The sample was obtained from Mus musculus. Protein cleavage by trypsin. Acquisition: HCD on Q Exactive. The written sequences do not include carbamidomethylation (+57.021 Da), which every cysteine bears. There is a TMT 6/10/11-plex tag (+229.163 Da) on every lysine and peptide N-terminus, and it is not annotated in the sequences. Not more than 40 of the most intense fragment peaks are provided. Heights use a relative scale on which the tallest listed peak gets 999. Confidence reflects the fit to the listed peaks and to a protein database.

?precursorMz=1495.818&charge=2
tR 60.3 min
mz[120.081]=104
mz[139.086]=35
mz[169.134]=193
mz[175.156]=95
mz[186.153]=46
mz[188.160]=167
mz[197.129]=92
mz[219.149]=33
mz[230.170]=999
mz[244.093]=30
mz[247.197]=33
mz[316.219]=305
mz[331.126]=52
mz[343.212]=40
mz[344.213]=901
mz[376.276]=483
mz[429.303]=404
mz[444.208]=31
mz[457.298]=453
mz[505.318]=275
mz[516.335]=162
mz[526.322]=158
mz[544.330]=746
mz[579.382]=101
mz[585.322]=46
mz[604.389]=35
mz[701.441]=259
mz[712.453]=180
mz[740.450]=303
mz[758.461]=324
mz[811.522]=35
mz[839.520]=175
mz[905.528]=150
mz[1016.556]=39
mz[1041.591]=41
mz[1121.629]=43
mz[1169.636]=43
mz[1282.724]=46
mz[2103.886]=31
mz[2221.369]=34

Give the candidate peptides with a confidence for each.
NLSPVVSNELLEQAFSQFGPVEK
ID confidence: almost certain, 99%
Close rivals: none found

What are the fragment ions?
120.081: immonium F | 169.134: internal PV-CO | 197.129: internal PV | 230.170: tag ion | 244.093: internal NE | 316.219: a1 | 331.126: internal SNE | 344.213: b1 | 376.276: y1 | 429.303: a2 | 444.208: internal SNEL | 457.298: b2 | 505.318: y2 | 516.335: a3 | 526.322: b3-H2O | 544.330: b3 | 604.389: y3 | 701.441: y4 | 712.453: a5 | 740.450: b5 | 758.461: y5 | 811.522: a6 | 839.520: b6 | 905.528: y6 | 1016.556: y7-NH3 | 1169.636: b9 | 1282.724: b10

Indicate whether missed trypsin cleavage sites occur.
Zero.